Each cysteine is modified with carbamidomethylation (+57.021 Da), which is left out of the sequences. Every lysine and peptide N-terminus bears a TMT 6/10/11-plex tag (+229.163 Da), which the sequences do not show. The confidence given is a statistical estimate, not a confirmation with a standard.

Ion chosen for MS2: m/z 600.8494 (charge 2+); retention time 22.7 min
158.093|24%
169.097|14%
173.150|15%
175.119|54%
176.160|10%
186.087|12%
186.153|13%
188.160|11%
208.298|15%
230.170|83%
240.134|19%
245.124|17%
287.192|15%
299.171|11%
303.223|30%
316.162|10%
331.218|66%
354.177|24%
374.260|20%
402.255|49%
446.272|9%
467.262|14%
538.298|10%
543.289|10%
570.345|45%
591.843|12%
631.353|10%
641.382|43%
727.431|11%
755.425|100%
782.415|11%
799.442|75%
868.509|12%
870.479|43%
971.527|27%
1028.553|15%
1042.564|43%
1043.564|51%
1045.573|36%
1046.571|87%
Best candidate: TAPAANLASR
Conf.: high, 99%
PTMs: only the fixed ones
Molecular formula: C48[13C]4H90N15[15N]O16
Calculated mass: 1199.6825 Da
Error: +1.4 ppm
Share of listed intensity explained: 71%
Cleavages seen: 7 of 9
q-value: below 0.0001
From protein: Serine/arginine repetitive matrix protein 2 (SRRM2, Q9UQ35)
Taxon: Homo sapiens
Marked peaks:
b6+: 755.43
whole tag: 230.17
y8+: 799.44
b1+: 331.22
y1+: 175.12
b2+: 402.26
b4+: 570.35
b5+: 641.38
y9+: 870.48
a1+: 303.22
y1-NH3+: 158.09
PAAN internal: 354.18
a2+: 374.26
APA internal: 240.13
y2-NH3+: 245.12
AP internal: 169.10
PAANL internal: 467.26
b7+: 868.51
parent-H2O++: 591.84
AN internal: 186.09
a6+: 727.43
ANL internal: 299.17
y8-NH3+: 782.42
y5-NH3+: 543.29
y6+: 631.35
PAANLA internal: 538.30
y3-NH3+: 316.16
y4+: 446.27

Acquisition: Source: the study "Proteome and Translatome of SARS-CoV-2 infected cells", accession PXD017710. The sample derives from Homo sapiens. Sample details: run type: fraction series; material: cells; fraction: 4. enzyme=trypsin. Fragmentation was carried out by HCD, with Q Exactive HF as the instrument.